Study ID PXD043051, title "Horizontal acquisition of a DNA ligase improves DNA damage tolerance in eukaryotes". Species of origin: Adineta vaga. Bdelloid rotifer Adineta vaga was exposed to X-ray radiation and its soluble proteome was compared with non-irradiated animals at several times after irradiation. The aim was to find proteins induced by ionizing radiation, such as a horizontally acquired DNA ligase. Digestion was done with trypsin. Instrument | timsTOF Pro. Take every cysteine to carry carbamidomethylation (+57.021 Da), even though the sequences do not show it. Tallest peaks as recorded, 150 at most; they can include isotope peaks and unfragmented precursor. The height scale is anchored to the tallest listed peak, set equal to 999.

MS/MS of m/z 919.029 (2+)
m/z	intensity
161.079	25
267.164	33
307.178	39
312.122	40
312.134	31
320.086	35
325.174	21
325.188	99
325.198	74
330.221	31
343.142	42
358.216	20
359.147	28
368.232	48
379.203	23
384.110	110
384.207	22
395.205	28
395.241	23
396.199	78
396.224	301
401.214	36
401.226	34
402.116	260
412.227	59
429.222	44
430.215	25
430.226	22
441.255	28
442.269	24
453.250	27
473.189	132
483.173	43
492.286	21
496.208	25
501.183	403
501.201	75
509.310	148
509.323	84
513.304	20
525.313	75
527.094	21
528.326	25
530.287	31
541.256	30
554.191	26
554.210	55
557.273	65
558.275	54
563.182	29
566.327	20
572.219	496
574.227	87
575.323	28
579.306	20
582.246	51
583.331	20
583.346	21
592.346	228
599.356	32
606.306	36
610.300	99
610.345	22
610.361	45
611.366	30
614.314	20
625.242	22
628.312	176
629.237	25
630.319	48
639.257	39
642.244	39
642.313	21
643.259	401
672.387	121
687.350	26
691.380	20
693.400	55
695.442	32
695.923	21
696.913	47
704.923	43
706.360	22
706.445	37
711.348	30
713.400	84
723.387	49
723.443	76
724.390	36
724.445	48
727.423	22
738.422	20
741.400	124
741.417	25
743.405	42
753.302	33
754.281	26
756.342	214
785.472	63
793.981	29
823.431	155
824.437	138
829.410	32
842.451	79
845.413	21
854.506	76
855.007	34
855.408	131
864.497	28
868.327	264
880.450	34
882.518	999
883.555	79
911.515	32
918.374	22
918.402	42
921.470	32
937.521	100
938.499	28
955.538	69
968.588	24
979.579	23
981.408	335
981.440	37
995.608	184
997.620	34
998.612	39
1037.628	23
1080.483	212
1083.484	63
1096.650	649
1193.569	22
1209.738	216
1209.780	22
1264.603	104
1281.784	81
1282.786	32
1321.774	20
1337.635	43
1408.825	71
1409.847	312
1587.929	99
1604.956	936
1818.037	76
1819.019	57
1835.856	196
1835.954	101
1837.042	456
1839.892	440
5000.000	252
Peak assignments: 412.227 = y3, 525.313 = y4, 672.387 = y5, 785.472 = y6, 882.518 = y7, 995.608 = y8, 1096.650 = y9, 1209.738 = y10, 1408.825 = y12, 704.923 = y12^2+, 1604.956 = y14, 429.222 = b4, 557.273 = b5, 628.312 = b6, 741.400 = b7, 842.451 = b8, 955.538 = b9, 395.205 = y3-NH3, 695.923 = y12-H2O^2+, 1587.929 = y14-NH3, 793.981 = y14-H2O^2+, 312.134 = b3-H2O, 610.300 = b6-H2O, 723.387 = b7-H2O, 937.521 = b9-H2O, 938.499 = b9-NH3, 401.226 = a4, 713.400 = a7, 1837.042 = precursor, 325.188 = int PVQ, 358.216 = int PLF, 396.224 = int PVQA, 509.310 = int PVQAI, 599.356 = int PLFLQ, 610.361 = int PVQAIT, 430.226 = b4 iso1, 611.366 = int PVQAIT iso1, 724.390 = b7-H2O iso1
Proposed sequence: MTPVQAITIPLFLQHK
Certainty: high
Modified residues: none
Calculated monoisotopic mass: 1836.0332 Da
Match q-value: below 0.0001
Observed mass: 1836.043 Da